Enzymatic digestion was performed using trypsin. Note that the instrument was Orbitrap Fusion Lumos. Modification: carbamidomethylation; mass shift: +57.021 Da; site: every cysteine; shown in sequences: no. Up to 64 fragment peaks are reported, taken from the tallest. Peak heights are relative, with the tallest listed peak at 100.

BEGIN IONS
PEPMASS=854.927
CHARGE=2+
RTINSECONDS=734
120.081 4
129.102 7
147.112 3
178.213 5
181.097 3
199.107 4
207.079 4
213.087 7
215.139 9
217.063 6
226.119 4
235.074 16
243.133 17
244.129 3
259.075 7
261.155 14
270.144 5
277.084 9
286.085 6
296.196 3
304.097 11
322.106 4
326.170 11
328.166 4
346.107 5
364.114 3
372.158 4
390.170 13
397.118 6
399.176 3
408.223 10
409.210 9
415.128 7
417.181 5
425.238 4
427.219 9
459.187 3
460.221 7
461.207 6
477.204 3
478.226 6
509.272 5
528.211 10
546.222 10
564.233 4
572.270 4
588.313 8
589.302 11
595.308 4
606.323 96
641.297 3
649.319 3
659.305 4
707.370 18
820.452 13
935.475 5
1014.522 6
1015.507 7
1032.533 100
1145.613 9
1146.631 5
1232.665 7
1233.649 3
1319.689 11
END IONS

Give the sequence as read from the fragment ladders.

Precursor (2+) at m/z 854.927: neutral mass 1707.839 Da.

y ladder, read from the C-terminal end, beginning with water plus a proton (19.018):
y1 147.112: +128.094 = K
y2 261.155: +114.043 = N
y3 408.223: +147.068 = F
y4 509.272: +101.049 = T
y5 606.323: +97.051 = P
y6 707.370: +101.047 = T
y7 820.452: +113.082 = L/I
y8 935.475: +115.023 = D
y9 1032.533: +97.058 = P
y10 1145.613: +113.080 = L/I
y11 1232.665: +87.052 = S
y12 1319.689: +87.024 = S
Gap from the last y ion to MH+: 389.16 = an unread stretch

b ladder, starting at 1.007 for a proton, read from the N-terminus:
b2 243.133: +242.126 = a gap consistent with E + L/I, or K + N
b3 390.170: +147.037 = M(+15.99)
b4 477.204: +87.034 = S
b5 564.233: +87.029 = S

That gives <242.126>M[Oxidation]SSLPDLTPTFNK; these steps do not settle the rest. Mass does not tell L from I, so L stands for either.

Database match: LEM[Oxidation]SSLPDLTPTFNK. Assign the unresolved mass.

242.126 = LE (calculated 242.127)
The whole peptide comes to 1707.839 Da, against 1707.839 measured.

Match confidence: near certain
Fragment ions: 1032.533 [y9]; 606.323 [y5]; 707.370 [y6]; 243.133 [b2]; 235.074 [internal-M[Oxidation]S]; 261.155 [y2]; 390.170 [b3]; 820.452 [y7]; 304.097 [internal-M[Oxidation]SS-H2O]; 589.302 [y5-NH3]; 1319.689 [y12]; 326.170 [b3-CH4SO]; 546.222 [b5-H2O]; 408.223 [y3]; 215.139 [a2]; 277.084 [internal-EM[Oxidation]]; 427.219 [internal-PDLT]; 1145.613 [y10]; 588.313 [y5-H2O]; 1232.665 [y11]; 213.087 [internal-PD]; 129.102 [y1-H2O]; 259.075 [internal-EM[Oxidation]-H2O]; 1015.507 [y9-NH3]; 460.221 [internal-PTFN]; 1014.522 [y9-H2O]; 217.063 [internal-M[Oxidation]S-H2O]; 346.107 [internal-EM[Oxidation]S-H2O]; 509.272 [y4]; 935.475 [y8]; 207.079 [internal-M[Oxidation]S-CO]; 199.107 [internal-TP]; 659.305 [b6-H2O]; 120.081 [imm. F]; 322.106 [internal-M[Oxidation]SS]; 372.158 [b3-H2O]; 564.233 [b5]; 459.187 [b4-H2O]; 244.129 [y2-NH3]; 364.114 [internal-EM[Oxidation]S]; 181.097 [internal-TP-H2O]; 477.204 [b4]; 147.112 [y1]